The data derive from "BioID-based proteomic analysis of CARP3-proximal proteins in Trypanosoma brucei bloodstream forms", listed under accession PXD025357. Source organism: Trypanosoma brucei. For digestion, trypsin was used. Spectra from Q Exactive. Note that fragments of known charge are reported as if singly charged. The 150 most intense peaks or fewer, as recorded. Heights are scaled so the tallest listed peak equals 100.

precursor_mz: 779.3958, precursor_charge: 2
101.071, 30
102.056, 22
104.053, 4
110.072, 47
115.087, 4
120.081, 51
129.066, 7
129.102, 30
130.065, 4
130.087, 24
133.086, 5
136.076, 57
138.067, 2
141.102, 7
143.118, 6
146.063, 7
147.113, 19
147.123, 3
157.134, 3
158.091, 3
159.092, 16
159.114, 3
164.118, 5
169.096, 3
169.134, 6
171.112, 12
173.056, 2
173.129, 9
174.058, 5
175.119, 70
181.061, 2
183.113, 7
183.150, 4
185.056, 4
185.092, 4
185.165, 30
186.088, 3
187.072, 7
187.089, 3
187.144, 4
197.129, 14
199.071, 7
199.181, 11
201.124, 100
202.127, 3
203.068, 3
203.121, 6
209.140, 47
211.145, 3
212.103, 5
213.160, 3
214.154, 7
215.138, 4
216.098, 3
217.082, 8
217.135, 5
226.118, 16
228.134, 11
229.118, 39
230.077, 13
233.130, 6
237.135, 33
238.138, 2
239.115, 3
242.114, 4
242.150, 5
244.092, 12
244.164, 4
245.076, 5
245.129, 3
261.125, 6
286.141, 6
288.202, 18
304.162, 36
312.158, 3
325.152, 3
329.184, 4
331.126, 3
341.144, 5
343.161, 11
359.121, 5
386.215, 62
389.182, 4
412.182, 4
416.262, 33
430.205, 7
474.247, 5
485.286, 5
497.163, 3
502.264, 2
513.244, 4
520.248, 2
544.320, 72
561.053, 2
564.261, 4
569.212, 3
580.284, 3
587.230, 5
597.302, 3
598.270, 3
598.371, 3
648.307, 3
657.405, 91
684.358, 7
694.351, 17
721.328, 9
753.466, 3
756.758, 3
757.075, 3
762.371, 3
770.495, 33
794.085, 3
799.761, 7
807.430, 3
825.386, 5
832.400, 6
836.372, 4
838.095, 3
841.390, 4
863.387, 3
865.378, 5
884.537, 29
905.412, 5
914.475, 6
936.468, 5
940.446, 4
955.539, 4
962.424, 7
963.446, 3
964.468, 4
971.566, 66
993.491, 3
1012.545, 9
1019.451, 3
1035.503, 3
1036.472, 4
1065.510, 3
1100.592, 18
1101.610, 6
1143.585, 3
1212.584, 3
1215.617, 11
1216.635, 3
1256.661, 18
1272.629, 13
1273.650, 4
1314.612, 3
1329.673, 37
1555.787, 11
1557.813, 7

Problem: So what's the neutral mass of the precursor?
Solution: 1556.777 Da. Working: subtract the proton mass 1.00728 from the m/z, then multiply by 2.

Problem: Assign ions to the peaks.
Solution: y1 (175.119); y2 (288.202); y3 (416.262); y4 (544.320); y5 (657.405); y6 (770.495); y7 (884.537); y8 (971.566); y9 (1100.592); y10 (1215.617); y12 (1329.673); b2 (229.118); b3 (286.141); b4 (343.161); b6 (587.230); y1-NH3 (158.091); y6-NH3 (753.466); b4-H2O (325.152); b6-H2O (569.212); a2 (201.124); internal-LG-CO (143.118); internal-LG (171.112); internal-GD (173.056); internal-ES-H2O (199.071); internal-LQ-CO (214.154); internal-ES (217.082); internal-NL (228.134); internal-GGD (230.077); internal-LQ (242.150); internal-DE (245.076); internal-ESN (331.126); internal-GGDE (359.121); imm Q (101.071); imm E (102.056); a2 iso1 (202.127)

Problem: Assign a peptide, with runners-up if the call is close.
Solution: DLGGDESNLLQQLR - secure

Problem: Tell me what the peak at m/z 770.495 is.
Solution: m/z 770.495, ion y6, the last 6 residues (LLQQLR), charge 1+.

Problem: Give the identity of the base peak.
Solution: m/z 201.124 is assigned as a2, that is, the first 2 residues (DL), charge 1+, minus CO.

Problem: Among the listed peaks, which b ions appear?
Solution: b2, b3, b4 and b6.

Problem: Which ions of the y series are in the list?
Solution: y1, y2, y3, y4, y5, y6, y7, y8, y9, y10 and y12.